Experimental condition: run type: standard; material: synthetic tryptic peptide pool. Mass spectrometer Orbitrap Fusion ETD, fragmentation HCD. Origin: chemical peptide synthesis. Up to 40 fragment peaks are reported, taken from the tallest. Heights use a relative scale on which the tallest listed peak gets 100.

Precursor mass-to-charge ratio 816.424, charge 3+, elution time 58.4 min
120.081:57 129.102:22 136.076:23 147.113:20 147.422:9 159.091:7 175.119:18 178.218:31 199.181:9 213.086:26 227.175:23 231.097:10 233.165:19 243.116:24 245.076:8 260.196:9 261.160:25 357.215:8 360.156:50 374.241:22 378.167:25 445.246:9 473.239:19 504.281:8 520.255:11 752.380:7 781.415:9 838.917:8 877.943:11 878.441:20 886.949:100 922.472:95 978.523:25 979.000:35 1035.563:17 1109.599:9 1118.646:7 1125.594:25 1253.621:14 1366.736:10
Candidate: ETFLLAPDGHLQFSQFLENLK
Conf.: 99%
Modifications: none; Theoretical neutral mass: 2446.2533 Da; Cleavages seen: 11 of 20; Order not fixed by the main ion series: E1-T2, P7-H10, L11-Q12, S14-E18
What each peak is:
  120.081 immonium F
  129.102 y1-H2O
  147.113 y1
  199.181 int(LL-CO)
  213.086 b2-H2O
  227.175 int(LL)
  231.097 b2
  233.165 int(FL-CO)
  260.196 y2
  261.160 int(FL)
  357.215 y3-NH3
  360.156 b3-H2O
  374.241 y3
  378.167 b3
  473.239 b4-H2O
  520.255 int(PDGHL)
  877.943 y15-H2O++
  878.441 y15-NH3++
  886.949 y15++
  922.472 y16++
  978.523 y8
  979.000 y17++
  1035.563 y18++
  1125.594 y9
  1366.736 y11